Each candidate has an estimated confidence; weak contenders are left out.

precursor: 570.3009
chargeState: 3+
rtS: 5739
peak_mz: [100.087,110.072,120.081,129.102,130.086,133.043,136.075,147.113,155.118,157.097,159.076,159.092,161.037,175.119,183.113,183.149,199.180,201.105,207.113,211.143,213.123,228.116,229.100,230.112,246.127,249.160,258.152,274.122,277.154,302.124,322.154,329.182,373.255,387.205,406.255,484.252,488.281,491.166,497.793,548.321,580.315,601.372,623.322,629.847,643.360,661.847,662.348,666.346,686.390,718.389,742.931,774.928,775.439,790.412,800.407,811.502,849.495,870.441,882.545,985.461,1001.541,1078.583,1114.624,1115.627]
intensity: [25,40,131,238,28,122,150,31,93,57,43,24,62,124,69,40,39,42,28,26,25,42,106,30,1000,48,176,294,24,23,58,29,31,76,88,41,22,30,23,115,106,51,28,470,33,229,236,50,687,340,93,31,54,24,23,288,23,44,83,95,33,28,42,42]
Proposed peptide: C(cam)LIYTQILRPEM(ox)R 99%
Molecular formula: C74H125N21O21S2 | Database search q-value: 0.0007 | Protein: ADP-ribosyl cyclase/cyclic ADP-ribose hydrolase 1 (Cd38, P56528) | Position in protein: 70-82 | Organism: Mus musculus
Peak identities: {"a1": 133.043, "imm Y": 136.075, "y1": 175.119, "internal TQ": 230.112, "a2": 246.127, "internal IY-CO": 249.160, "b2": 274.122, "internal IY": 277.154, "y2": 322.154, "b3": 387.205, "y4-CH4SO": 484.252, "y9^2": 580.315, "b10^2": 629.847, "y10^2": 661.847, "y10^2 13C": 662.348, "y11-CH4SO^2": 686.390, "y11^2": 718.389, "y12-CH4SO^2": 742.931, "y12^2": 774.928, "y6-NH3": 800.407}
Likely co-fragmented peptide: TGVAPIIDVVR (2+), giving b2 159.076, b4 329.182, y3 373.255, y4 488.281, y7 811.502, y8 882.545

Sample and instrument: Source species: Mus musculus. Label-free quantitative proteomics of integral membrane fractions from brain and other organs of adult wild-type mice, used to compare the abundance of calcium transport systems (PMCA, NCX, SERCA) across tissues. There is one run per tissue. Experimental condition: genotype: wild type; material: intestine; extract: integral membrane fraction (carbonate-extracted); time: adult. Protein digestion was performed with trypsin.